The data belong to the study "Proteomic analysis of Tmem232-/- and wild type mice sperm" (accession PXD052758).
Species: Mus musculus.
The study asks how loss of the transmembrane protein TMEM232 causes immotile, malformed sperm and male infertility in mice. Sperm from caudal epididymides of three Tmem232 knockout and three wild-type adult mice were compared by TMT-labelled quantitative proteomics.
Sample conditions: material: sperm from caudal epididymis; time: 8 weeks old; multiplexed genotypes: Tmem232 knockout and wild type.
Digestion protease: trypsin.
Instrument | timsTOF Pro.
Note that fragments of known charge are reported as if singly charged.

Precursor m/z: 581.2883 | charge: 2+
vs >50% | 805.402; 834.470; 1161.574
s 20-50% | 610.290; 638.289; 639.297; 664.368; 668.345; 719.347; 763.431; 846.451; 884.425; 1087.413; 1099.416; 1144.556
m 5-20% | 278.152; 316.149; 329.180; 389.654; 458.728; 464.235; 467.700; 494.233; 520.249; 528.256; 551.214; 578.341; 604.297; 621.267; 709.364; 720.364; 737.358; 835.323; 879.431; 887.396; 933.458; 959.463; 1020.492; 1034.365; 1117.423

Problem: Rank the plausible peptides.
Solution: DLQHGSVFMK
Confidence: 99%

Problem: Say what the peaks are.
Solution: y2+ at 278.152, a3+ at 329.180, b4+ at 494.233, a6+ at 610.290, b6-NH3+ at 621.267, b6+ at 638.289, y6+ at 668.345, a7+ at 709.364, b7-H2O+ at 719.347, b7+ at 737.358, y7+ at 805.402, b8+ at 884.425, y8+ at 933.458, precursor+ at 1161.574

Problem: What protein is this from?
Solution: L-lactate dehydrogenase (Ldhal6b, Q8BVP2), residues 114 to 123.

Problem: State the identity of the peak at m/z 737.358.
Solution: It is b7+ at m/z 737.358: the first 7 residues (DLQHGSV), charge 1+.